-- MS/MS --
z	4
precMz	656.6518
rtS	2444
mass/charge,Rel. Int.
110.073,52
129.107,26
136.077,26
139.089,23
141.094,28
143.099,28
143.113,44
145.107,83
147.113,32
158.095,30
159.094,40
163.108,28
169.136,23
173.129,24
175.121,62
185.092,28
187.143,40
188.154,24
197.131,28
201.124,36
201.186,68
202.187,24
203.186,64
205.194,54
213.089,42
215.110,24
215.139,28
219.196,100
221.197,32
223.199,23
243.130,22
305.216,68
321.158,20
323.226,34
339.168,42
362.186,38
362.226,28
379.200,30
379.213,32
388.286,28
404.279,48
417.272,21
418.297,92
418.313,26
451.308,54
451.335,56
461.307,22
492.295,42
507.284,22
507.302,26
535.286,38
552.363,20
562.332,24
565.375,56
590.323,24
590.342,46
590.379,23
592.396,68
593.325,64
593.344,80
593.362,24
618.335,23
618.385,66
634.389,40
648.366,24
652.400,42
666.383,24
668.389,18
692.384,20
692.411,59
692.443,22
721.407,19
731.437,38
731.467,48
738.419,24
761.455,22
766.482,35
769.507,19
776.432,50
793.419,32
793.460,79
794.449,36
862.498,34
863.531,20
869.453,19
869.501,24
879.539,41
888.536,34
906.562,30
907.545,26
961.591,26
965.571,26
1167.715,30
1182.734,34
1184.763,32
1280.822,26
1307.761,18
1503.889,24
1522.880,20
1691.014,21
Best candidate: (itraq8)-LFSVK(itraq8)PPSGPVLTVTLFGR (very strong)
Formula: C110[13C]14H203N29[15N]2O30
Calculated mass: 2622.5723 Da
Precursor error: +2.2 ppm
Explained intensity: 30%
Bonds covered: 12 of 18
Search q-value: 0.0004
From protein: Pantetheinase (VNN1, A0ABI7XC02)
Protein positions: 499-517
Organism: Felis catus
Residues whose order the peaks leave open: V4-K5, P7-G9, P10-L12, F17-G18
Annotated peaks: 158.10 = y1-NH3; 175.12 = y1; 215.11 = y2-NH3; 305.22 = intact tag; 339.17 = int(PPSG); 362.19 = y3-NH3; 379.21 = y3; 418.30 = b1; 492.30 = y4; 535.29 = int(PPSGPV); 565.38 = b2; 592.40 = b5 2+; 593.34 = y5; 634.39 = b3-H2O; 652.40 = b3; 692.41 = y6; 761.46 = b9 2+; 766.48 = int(FSVK(itraq8)); 776.43 = y7-NH3; 793.46 = y7; 888.54 = y8-H2O; 907.55 = b12-NH3 2+; 1280.82 = b6

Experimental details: Sample origin: Felis catus. Protease used: trypsin. The data come from TripleTOF 5600.